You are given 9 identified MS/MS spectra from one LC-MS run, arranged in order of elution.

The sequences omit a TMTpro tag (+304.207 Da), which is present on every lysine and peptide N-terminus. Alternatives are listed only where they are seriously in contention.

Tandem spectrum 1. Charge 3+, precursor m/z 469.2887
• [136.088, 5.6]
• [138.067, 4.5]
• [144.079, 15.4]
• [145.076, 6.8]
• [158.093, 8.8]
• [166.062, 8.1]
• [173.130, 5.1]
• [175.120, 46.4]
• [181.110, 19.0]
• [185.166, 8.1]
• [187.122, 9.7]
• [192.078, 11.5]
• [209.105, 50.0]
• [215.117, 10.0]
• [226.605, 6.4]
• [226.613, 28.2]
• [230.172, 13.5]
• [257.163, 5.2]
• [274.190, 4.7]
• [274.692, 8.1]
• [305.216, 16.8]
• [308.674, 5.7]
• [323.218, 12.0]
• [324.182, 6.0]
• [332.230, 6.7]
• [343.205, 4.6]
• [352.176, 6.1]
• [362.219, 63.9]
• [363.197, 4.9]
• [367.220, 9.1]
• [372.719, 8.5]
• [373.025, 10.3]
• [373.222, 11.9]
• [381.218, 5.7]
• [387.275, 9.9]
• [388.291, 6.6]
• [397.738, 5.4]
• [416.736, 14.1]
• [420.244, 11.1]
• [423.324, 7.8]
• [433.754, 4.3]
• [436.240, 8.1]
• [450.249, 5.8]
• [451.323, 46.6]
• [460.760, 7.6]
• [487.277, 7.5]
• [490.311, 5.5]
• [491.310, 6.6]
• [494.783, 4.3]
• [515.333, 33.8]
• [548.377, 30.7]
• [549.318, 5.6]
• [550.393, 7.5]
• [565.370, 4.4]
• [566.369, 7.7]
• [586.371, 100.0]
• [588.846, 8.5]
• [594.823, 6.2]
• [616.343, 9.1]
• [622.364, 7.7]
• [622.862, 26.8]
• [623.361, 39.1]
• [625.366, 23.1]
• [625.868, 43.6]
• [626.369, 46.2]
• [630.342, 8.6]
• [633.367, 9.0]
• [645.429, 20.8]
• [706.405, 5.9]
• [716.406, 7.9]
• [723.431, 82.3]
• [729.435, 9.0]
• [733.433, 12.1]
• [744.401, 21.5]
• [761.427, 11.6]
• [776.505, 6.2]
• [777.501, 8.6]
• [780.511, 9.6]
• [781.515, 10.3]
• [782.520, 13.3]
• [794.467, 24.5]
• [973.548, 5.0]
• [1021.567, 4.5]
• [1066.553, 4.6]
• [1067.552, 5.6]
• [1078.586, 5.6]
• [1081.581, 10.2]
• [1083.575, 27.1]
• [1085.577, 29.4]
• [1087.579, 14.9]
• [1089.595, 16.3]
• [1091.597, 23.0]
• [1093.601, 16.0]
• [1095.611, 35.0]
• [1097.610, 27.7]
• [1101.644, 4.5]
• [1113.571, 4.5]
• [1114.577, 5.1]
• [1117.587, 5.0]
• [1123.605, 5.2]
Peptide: DRGQPPK (confidence 90%)
Elemental formula: C49[13C]14H106N14[15N]4O17; Bonds covered: 5 of 6; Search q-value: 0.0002; Species: Mus musculus
Interpreted peaks:
y2 2+	274.69
tag ion	305.22
b3-NH3 2+	308.67
y3 2+	323.22
b4 2+	381.22
b1	420.24
y1	451.32
y2	548.38
b3-NH3	616.34
b3	633.37
y3	645.43
a4	733.43
b4-NH3	744.40
b4	761.43

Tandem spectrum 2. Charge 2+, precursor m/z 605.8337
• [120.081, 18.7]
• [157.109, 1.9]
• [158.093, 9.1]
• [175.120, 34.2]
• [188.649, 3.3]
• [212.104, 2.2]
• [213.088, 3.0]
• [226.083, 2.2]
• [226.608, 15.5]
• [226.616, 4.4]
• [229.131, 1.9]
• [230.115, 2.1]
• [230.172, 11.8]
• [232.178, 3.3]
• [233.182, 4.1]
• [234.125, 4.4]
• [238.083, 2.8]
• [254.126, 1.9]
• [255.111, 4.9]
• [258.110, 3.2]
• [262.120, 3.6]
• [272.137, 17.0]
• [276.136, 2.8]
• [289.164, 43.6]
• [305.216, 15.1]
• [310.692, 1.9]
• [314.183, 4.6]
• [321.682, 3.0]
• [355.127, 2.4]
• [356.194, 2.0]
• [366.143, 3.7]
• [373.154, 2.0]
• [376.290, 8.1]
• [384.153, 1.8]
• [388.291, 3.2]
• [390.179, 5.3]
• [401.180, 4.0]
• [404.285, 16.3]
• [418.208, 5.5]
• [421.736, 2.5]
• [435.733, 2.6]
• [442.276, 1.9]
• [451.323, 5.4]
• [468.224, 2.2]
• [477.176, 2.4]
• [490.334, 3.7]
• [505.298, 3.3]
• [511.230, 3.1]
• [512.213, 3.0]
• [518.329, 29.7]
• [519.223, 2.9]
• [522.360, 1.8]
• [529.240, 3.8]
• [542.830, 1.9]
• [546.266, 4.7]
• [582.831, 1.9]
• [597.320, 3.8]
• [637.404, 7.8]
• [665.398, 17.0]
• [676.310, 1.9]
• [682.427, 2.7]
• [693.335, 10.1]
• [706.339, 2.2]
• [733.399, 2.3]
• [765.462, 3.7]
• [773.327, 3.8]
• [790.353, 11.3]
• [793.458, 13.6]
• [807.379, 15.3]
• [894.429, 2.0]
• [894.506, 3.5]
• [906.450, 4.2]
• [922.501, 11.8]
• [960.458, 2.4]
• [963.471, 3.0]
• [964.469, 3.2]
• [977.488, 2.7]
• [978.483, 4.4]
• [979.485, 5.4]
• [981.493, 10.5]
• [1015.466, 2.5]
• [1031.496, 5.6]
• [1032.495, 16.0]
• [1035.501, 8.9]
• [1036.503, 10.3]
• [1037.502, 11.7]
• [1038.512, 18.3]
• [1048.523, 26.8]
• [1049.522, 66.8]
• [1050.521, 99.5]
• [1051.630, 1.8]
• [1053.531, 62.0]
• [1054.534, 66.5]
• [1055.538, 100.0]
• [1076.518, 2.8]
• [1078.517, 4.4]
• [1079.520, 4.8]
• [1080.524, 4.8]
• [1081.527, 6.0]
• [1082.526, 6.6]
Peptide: VNFQENR (confidence 99%)
Elemental formula: C46[13C]7H84N14[15N]2O16; Bonds covered: 6 of 6; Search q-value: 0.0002; Species: Mus musculus
Interpreted peaks:
imm. F	120.08
y1-H2O	157.11
y1-NH3	158.09
y1	175.12
y2-NH3	272.14
y2	289.16
tag ion	305.22
a1	376.29
int NFQ	390.18
y3-NH3	401.18
b1	404.29
y3	418.21
a2	490.33
b2	518.33
int NFQE	519.22
y4-NH3	529.24
y4	546.27
prec-NH3 2+	597.32
a3	637.40
b3	665.40
y5-NH3	676.31
y5	693.34
a4	765.46
y6-NH3	790.35
b4	793.46
y6	807.38
a5	894.51
b5	922.50

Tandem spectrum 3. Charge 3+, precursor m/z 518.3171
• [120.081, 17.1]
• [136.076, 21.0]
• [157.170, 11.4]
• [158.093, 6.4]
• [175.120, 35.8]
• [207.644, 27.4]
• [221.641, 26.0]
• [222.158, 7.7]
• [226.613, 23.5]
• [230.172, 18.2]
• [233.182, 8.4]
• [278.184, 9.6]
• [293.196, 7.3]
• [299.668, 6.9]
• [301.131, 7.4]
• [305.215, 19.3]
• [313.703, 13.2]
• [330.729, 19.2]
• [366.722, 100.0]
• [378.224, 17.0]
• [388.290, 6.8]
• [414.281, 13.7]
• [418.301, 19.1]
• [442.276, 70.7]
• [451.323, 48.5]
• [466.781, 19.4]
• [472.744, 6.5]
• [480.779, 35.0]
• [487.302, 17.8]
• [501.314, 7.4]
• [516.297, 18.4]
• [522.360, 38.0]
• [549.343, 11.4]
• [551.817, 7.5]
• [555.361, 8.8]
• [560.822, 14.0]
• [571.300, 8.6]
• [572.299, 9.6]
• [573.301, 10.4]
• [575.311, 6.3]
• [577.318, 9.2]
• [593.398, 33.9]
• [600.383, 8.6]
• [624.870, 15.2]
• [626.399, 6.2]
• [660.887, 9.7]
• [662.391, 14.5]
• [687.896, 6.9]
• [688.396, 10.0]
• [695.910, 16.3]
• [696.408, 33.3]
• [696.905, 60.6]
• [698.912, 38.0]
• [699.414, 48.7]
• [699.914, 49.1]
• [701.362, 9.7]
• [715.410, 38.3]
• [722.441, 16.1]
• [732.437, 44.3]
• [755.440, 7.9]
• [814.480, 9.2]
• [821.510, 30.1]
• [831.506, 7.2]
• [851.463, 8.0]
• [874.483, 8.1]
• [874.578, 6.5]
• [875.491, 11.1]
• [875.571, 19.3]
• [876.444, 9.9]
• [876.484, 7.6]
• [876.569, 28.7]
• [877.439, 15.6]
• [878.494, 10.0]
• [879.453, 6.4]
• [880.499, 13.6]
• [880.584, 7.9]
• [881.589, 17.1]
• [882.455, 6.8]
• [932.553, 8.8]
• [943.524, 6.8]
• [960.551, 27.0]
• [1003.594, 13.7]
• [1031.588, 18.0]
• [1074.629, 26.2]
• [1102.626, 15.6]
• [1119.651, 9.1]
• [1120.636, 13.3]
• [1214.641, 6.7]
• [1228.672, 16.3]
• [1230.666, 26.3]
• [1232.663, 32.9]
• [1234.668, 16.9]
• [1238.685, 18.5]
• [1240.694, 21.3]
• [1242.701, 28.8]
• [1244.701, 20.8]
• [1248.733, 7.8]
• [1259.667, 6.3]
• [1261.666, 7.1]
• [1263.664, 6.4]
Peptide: RGVDVEAAK (confidence 99%)
Elemental formula: C55[13C]14H119N15[15N]4O20; Bonds covered: 5 of 8; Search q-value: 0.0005; Species: Mus musculus
Interpreted peaks:
tag ion	305.22
b4 2+	366.72
y1	451.32
b6 2+	480.78
b2-NH3	501.31
b7 2+	516.30
y2	522.36
b8 2+	551.82
y3	593.40
b3-NH3	600.38
b4-NH3	715.41
y4	722.44
b4	732.44
b5-NH3	814.48
y5	821.51
b5	831.51
a6	932.55
b6-NH3	943.52
b6	960.55
a7	1003.59
b7	1031.59
a8	1074.63
b8	1102.63

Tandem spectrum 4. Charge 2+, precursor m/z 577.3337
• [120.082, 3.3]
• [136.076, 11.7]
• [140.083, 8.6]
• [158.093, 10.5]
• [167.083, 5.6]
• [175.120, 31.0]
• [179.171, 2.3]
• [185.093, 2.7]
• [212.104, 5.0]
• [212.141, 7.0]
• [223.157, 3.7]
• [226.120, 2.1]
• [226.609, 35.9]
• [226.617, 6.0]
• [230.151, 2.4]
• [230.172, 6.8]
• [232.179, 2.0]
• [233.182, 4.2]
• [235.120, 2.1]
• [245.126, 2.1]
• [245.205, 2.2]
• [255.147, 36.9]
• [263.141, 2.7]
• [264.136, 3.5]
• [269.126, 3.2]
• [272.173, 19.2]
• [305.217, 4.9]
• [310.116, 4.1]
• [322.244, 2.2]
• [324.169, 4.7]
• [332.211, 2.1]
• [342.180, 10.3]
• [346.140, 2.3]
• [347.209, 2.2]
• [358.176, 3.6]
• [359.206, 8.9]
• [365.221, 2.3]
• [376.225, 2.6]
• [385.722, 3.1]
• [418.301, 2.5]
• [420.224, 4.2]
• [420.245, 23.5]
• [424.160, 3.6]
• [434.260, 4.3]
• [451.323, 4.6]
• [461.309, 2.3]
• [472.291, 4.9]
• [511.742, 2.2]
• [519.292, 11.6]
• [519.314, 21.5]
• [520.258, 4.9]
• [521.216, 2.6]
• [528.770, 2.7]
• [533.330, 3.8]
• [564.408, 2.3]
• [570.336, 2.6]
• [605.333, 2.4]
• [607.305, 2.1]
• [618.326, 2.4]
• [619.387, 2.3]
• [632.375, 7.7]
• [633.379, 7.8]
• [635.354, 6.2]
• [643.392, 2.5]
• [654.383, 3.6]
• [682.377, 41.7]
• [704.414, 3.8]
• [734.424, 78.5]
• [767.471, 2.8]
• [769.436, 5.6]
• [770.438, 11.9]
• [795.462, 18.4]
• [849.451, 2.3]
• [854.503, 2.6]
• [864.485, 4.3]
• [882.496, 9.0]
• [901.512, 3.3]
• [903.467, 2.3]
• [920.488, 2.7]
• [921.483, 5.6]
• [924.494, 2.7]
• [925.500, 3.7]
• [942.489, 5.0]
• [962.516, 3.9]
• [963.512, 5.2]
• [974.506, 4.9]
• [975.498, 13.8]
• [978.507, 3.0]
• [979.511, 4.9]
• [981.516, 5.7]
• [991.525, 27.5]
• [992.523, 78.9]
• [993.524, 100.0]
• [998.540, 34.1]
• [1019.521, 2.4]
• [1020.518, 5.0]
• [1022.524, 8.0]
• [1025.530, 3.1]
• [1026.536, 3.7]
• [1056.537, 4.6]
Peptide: DVYLSPR (confidence 99%)
Elemental formula: C46[13C]7H85N11[15N]2O15; Bonds covered: 6 of 6; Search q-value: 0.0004
Interpreted peaks:
imm. Y	136.08
y1-NH3	158.09
y1	175.12
y2-NH3	255.15
y2	272.17
tag ion	305.22
y3-NH3	342.18
y3	359.21
int VYL	376.23
b1	420.25
y4	472.29
b2	519.31
y5-NH3	618.33
y5	635.35
a3	654.38
b3	682.38
y6	734.42
a4	767.47
b4	795.46
a5	854.50
b5-H2O	864.49
b5	882.50

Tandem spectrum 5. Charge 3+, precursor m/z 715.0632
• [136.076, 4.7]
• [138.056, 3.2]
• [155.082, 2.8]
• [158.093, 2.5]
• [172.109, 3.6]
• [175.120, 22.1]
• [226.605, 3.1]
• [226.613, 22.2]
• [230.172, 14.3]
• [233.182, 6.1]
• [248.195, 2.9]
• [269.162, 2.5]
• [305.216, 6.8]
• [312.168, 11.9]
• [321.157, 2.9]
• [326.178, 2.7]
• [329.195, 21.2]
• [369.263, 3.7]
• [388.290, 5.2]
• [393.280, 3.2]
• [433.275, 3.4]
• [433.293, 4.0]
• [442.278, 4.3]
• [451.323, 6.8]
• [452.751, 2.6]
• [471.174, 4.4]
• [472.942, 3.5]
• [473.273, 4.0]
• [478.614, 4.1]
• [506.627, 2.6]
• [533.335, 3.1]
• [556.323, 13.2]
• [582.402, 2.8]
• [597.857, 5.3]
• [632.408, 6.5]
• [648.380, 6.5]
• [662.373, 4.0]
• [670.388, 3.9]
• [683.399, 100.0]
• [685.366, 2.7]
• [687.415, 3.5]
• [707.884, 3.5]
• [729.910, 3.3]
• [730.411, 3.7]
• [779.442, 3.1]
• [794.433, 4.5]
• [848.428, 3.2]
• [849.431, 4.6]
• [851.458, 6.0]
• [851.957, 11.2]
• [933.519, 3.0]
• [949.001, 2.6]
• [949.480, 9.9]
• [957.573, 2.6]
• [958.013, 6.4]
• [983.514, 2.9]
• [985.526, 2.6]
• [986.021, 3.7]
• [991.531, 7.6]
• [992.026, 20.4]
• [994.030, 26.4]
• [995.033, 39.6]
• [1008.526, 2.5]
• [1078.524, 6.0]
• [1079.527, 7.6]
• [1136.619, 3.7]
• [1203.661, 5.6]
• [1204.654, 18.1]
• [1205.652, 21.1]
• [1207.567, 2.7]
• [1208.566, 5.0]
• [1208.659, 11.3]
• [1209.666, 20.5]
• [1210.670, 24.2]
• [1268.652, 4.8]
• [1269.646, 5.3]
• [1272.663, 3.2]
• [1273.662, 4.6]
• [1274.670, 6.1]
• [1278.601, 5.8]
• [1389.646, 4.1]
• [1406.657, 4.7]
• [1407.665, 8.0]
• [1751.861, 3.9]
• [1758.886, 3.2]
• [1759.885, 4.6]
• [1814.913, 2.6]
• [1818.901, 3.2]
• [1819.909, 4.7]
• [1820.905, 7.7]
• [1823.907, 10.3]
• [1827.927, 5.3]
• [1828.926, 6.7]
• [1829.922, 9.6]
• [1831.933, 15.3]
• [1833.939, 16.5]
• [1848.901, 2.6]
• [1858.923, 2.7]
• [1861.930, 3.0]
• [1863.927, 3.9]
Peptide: KQAEETYENIPGR (confidence 99%)
Elemental formula: C81[13C]14H153N21[15N]4O30; Bonds covered: 11 of 12; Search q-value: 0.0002; Species: Mus musculus
Interpreted peaks:
imm. Y	136.08
y1-NH3	158.09
y1	175.12
tag ion	305.22
y3-NH3	312.17
y3	329.20
b1 2+	369.26
b2 2+	433.29
y4	442.28
b4 2+	533.34
y5	556.32
b5 2+	597.86
b6 2+	648.38
y6	685.37
b7 2+	729.91
b7 2+ isotope	730.41
b8 2+	794.43
y7	848.43
b9 2+	851.46
b9 2+ isotope	851.96
y8	949.48
y9	1078.52
y9 isotope	1079.53
y10	1207.57
y11	1278.60
y12-NH3	1389.65
y12	1406.66

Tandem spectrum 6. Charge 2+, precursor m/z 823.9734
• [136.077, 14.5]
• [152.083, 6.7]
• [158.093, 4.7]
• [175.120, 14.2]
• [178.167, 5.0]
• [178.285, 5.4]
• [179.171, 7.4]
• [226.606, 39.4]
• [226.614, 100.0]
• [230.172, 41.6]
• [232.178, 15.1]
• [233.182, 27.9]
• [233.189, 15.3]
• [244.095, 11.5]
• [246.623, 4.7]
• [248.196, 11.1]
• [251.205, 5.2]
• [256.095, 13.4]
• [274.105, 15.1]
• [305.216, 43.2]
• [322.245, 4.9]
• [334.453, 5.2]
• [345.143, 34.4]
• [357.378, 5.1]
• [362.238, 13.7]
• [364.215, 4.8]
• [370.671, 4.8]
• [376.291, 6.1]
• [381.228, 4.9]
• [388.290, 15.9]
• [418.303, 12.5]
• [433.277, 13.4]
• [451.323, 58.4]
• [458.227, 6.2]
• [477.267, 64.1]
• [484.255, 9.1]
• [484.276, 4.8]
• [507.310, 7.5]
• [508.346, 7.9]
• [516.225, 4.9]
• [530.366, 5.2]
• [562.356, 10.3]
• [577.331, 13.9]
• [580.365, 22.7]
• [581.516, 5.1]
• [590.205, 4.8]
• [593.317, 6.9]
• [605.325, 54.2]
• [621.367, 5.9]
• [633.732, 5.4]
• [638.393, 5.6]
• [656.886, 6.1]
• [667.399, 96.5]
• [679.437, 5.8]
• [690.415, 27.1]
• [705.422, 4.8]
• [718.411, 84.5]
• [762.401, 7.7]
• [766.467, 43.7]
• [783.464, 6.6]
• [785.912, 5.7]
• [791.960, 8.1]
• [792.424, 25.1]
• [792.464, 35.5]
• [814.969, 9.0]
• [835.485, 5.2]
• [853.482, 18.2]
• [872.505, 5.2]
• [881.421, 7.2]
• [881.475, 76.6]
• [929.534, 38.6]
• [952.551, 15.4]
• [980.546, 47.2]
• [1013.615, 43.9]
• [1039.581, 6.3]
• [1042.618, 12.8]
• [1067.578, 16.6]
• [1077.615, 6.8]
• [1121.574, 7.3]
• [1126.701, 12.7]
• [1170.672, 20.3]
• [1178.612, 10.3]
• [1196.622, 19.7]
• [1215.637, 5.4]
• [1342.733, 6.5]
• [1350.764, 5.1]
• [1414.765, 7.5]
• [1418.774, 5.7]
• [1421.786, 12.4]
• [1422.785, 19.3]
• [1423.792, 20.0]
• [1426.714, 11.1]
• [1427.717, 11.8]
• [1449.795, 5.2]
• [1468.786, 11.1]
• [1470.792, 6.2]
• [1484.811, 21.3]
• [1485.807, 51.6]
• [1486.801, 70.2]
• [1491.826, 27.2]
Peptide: GDQLYVSEK (confidence 99%)
Elemental formula: C61[13C]14H121N13[15N]4O23; Bonds covered: 8 of 8; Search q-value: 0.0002; Species: Mus musculus
Interpreted peaks:
imm. Y	136.08
tag ion	305.22
b1	362.24
y1	451.32
b2	477.27
y2-H2O	562.36
a3	577.33
y2	580.37
b3	605.33
y3	667.40
a4	690.42
b4	718.41
y4	766.47
prec-H2O 2+	814.97
a5	853.48
b5	881.48
y5	929.53
a6	952.55
b6	980.55
a7	1039.58
y6	1042.62
b7	1067.58
y7	1170.67
b8-H2O	1178.61
b8	1196.62

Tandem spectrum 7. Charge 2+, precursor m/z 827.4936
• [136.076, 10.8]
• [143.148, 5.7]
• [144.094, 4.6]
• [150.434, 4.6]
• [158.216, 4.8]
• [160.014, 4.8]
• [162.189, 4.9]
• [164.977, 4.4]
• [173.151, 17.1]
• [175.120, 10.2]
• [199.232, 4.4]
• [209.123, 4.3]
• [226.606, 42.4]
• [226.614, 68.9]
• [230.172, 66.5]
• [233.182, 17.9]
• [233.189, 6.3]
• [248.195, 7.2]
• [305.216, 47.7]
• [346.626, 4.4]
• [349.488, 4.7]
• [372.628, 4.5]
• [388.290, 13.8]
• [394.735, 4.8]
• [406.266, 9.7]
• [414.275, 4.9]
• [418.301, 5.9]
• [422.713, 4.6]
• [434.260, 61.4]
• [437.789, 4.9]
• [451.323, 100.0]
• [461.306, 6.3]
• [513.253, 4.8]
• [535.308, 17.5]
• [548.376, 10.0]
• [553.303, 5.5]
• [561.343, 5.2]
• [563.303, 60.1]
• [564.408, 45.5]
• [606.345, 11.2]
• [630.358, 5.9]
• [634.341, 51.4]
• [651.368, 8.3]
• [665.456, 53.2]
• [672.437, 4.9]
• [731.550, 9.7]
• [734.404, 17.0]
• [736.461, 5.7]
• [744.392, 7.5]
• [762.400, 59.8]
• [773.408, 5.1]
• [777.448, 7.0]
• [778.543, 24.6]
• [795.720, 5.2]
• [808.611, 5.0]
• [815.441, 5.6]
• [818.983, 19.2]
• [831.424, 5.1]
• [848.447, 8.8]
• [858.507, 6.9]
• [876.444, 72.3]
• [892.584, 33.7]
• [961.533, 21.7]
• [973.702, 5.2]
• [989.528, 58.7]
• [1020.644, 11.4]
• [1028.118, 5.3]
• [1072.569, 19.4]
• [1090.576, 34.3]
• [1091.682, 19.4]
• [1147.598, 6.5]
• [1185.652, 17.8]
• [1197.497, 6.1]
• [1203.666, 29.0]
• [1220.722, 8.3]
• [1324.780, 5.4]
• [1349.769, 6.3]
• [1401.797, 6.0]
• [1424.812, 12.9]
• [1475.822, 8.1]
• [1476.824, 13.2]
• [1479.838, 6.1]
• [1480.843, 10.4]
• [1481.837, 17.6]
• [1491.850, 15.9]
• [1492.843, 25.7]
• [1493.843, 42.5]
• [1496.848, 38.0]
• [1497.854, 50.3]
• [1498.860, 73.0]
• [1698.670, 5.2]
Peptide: EEAQNLTLK (confidence 99%)
Elemental formula: C60[13C]14H126N14[15N]4O23; Bonds covered: 8 of 8; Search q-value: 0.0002
Interpreted peaks:
tag ion	305.22
a1	406.27
b1	434.26
y5-H2O 2+	437.79
y1	451.32
a2	535.31
b2	563.30
y2	564.41
a3	606.35
b3	634.34
y3	665.46
a4	734.40
b4-H2O	744.39
b4	762.40
y4	778.54
prec-NH3 2+	818.98
a5	848.45
b5	876.44
y5	892.58
a6	961.53
b6	989.53
y6	1020.64
b7-H2O	1072.57
b7	1090.58
y7	1091.68
b8-H2O	1185.65
b8	1203.67
y8	1220.72

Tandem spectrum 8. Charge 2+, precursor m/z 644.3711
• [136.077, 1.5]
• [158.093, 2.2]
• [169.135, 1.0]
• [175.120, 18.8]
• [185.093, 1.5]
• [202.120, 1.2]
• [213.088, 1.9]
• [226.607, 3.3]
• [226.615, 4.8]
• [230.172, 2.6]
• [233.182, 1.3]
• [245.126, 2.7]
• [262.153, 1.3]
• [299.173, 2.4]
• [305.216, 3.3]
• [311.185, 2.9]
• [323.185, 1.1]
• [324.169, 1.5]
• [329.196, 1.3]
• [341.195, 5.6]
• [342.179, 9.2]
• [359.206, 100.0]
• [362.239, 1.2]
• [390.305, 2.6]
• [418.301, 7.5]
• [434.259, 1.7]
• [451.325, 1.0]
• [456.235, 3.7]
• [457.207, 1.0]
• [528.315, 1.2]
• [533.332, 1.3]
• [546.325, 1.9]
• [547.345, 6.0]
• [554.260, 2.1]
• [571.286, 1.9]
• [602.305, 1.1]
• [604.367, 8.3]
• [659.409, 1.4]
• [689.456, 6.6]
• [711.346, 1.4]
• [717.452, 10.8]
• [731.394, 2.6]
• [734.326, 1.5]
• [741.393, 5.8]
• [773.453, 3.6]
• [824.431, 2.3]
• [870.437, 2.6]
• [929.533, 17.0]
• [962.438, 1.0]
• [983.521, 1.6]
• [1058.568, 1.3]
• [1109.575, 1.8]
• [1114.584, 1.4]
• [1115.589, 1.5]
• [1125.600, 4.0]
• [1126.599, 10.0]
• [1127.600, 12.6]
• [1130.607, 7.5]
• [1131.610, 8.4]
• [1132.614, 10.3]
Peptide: LEGLPDPSR (confidence 99%)
Elemental formula: C50[13C]7H95N13[15N]2O18; Bonds covered: 7 of 8; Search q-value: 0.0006; Species: Mus musculus
Interpreted peaks:
y1-NH3	158.09
y1	175.12
int PS	185.09
int PD	213.09
y2-NH3	245.13
y2	262.15
tag ion	305.22
y3-H2O	341.20
y3-NH3	342.18
y3	359.21
a1	390.31
b1	418.30
y4-NH3	457.21
b2	547.35
y5-NH3	554.26
y5	571.29
b3	604.37
a4	689.46
b4	717.45
y7	741.39
y8	870.44
b6	929.53

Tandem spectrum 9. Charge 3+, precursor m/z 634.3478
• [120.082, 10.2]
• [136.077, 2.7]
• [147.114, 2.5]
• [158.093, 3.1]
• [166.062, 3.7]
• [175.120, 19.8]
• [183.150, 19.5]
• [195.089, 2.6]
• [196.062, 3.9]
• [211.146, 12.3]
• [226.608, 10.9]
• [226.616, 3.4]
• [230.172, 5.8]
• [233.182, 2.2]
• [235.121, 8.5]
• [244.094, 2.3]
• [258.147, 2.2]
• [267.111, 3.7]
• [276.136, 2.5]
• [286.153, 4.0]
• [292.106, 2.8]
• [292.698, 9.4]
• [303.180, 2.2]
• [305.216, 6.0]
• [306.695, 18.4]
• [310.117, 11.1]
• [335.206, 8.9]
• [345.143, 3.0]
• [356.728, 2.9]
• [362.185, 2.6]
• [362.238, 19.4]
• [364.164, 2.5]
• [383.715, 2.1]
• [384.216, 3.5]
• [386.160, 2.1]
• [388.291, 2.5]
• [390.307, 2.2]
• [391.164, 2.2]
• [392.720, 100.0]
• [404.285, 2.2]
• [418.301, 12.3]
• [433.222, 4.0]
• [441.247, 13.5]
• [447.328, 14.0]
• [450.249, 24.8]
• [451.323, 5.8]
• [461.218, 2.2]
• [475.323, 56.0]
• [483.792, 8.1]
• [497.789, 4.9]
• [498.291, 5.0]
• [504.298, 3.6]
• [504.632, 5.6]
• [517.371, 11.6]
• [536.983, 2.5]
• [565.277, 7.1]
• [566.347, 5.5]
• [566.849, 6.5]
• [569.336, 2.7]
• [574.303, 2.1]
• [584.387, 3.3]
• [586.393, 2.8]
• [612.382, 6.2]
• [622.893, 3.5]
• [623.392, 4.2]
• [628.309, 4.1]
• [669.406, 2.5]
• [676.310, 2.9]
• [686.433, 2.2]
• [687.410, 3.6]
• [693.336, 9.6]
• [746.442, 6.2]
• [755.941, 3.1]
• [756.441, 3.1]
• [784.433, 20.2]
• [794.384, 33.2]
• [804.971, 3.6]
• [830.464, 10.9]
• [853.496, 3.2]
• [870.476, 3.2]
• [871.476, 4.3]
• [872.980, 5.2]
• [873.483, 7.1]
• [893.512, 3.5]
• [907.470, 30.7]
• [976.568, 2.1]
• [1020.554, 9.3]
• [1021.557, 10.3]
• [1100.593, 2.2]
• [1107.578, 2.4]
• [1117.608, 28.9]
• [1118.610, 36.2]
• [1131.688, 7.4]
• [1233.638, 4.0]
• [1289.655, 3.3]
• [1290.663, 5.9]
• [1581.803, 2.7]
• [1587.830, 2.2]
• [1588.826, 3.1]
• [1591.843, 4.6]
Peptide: GLHGDPLLTQDFQR (confidence 99%)
Elemental formula: C78[13C]7H134N22[15N]2O25; Bonds covered: 13 of 13; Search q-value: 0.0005; Species: Mus musculus
Interpreted peaks:
imm. F	120.08
y1-NH3	158.09
y1	175.12
int PL-CO	183.15
int HG	195.09
int PL	211.15
int QD	244.09
int FQ	276.14
y2-NH3	286.15
y2	303.18
tag ion	305.22
b3 2+	306.70
int HGD	310.12
b4 2+	335.21
int TQD	345.14
b1	362.24
b5-H2O 2+	383.72
int QDF	391.16
b5 2+	392.72
y3-NH3	433.22
b6 2+	441.25
a2	447.33
y3	450.25
b2	475.32
b7 2+	497.79
b7 2+ isotope	498.29
y4	565.28
a3	584.39
b3	612.38
b4	669.41
y5-NH3	676.31
y5	693.34
a5	756.44
b5	784.43
y6	794.38
y7	907.47
b7-H2O	976.57
y8	1020.55
y8 isotope	1021.56
y9	1117.61
y9 isotope	1118.61
y11	1289.66

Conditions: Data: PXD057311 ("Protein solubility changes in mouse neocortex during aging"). Source species: Mus musculus. Neocortex tissue fractions run on short gels, in-gel trypsin digestion, TMT 18-plex labelling, pooling, basic pH reverse phase fractionation, nano C18 LC-MS/MS (90 min gradient) in data-dependent HCD mode on an Orbitrap. Sample conditions: run type: fraction series; material: neocortex; fraction: basic pH fraction 64. The enzyme used for digestion was trypsin. Spectra were acquired by HCD fragmentation; the instrument was Orbitrap Exploris 480.